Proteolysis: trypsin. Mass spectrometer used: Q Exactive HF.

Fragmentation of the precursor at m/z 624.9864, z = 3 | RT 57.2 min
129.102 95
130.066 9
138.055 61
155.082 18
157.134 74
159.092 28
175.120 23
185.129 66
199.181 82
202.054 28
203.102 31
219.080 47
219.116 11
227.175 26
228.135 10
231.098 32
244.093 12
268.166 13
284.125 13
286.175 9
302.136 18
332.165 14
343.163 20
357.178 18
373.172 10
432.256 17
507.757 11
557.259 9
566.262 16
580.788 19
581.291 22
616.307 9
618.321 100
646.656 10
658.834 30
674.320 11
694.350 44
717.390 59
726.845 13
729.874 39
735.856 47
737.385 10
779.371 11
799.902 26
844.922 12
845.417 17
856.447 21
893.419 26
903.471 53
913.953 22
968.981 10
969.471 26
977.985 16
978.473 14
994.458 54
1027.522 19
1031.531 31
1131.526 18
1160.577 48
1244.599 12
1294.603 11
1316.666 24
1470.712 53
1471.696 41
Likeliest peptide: LATEAAGVEQWVGEKER 0.99
PTMs: none
Monoisotopic mass: 1871.9377 Da
Precursor mass error: -0.2 ppm
Bond coverage: 12 of 16
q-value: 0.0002
Observed mass: 1871.937 Da
Order taken from the database: L1-A2, G7-V8, G13-E14, K15-E16
Peak identities:
129.102 95 ?
130.066 9 ?
138.055 61 ?
155.082 18 ?
157.134 74 a2
159.092 28 imm(W)
175.120 23 y1
185.129 66 b2
199.181 82 ?
202.054 28 ?
203.102 31 ?
219.080 47 ?
219.116 11 ?
227.175 26 ?
228.135 10 int AGV
231.098 32 ?
244.093 12 ?
268.166 13 b3-H2O
284.125 13 int ATE-H2O
286.175 9 b3
302.136 18 int ATE
332.165 14 ?
343.163 20 ?
357.178 18 int VEQ
373.172 10 int ATEA
432.256 17 y3
507.757 11 y8-NH3++
557.259 9 ?
566.262 16 ?
580.788 19 y9++
581.291 22 y9++ 13C
616.307 9 ?
618.321 100 y5
646.656 10 ?
658.834 30 y11++
674.320 11 ?
694.350 44 y12++
717.390 59 y6
726.845 13 ?
729.874 39 y13++
735.856 47 ?
737.385 10 ?
779.371 11 ?
799.902 26 ?
844.922 12 y15++
845.417 17 y15++ 13C
856.447 21 ?
893.419 26 ?
903.471 53 y7
913.953 22 ?
968.981 10 ?
969.471 26 ?
977.985 16 ?
978.473 14 ?
994.458 54 ?
1027.522 19 ?
1031.531 31 y8
1131.526 18 ?
1160.577 48 y9
1244.599 12 ?
1294.603 11 ?
1316.666 24 y11
1470.712 53 ?
1471.696 41 ?